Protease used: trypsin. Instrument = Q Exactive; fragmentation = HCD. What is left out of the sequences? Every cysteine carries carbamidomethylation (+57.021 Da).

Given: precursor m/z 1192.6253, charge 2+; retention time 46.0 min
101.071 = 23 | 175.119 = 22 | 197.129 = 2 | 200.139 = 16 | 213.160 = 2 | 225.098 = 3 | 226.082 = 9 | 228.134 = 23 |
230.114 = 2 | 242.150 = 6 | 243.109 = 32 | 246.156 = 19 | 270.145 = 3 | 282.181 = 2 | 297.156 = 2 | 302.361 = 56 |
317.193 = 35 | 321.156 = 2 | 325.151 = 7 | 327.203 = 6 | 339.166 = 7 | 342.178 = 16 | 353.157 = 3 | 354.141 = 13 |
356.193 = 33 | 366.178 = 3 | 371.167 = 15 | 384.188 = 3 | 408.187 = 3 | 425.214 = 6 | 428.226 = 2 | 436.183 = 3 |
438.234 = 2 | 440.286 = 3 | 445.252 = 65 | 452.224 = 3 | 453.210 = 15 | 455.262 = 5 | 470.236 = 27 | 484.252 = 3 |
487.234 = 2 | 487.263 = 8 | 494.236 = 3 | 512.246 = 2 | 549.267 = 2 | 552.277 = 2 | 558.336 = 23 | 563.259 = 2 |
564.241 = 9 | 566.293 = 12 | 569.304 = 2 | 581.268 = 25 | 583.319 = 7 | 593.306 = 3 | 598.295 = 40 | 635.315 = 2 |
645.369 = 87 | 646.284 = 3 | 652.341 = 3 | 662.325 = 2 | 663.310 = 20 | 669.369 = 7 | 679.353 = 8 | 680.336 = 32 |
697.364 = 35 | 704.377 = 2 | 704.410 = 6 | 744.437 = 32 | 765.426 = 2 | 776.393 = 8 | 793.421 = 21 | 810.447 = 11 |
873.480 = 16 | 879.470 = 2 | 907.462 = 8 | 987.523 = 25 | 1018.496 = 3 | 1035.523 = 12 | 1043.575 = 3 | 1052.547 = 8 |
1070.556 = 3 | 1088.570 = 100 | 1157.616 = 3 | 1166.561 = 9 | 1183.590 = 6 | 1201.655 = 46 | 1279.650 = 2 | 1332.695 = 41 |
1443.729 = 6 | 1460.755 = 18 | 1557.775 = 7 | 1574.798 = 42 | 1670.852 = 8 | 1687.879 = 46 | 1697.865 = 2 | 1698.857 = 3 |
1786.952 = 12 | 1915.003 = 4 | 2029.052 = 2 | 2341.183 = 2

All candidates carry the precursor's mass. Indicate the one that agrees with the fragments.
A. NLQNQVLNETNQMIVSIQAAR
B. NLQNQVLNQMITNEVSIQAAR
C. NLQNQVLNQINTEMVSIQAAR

(B)
b and y ions with a match: 19 for A, 26 for B and 21 for C.

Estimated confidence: near certain
Labelled peaks:
ion	m/z
Q immonium	101.071
y1	175.119
a2	200.139
internal VL	213.160
b2	228.134
internal LQ	242.150
internal QN	243.109
y2	246.156
y3	317.193
internal VLN	327.203
b3-NH3	339.166
internal NQV	342.178
b3	356.193
internal QNQ	371.167
y4-NH3	428.226
y4	445.252
b4-H2O	452.224
b4-NH3	453.210
internal NQVL	455.262
b4	470.236
internal LQNQ	484.252
internal LNQM	487.234
y5	558.336
b5-NH3	581.268
b5	598.295
y6	645.369
a6	669.369
b6-H2O	679.353
b6-NH3	680.336
b6	697.364
y7	744.437
b7-NH3	793.421
b7	810.447
y8	873.480
b8-NH3	907.462
y9	987.523
b9-NH3	1035.523
b9	1052.547
y10-H2O	1070.556
y10	1088.570
b10-NH3	1166.561
b10	1183.590
y11	1201.655
b11-NH3	1279.650
y12	1332.695
y13-NH3	1443.729
y13	1460.755
y14-NH3	1557.775
y14	1574.798
y15-NH3	1670.852
y15	1687.879
y16	1786.952
y17	1915.003
y18	2029.052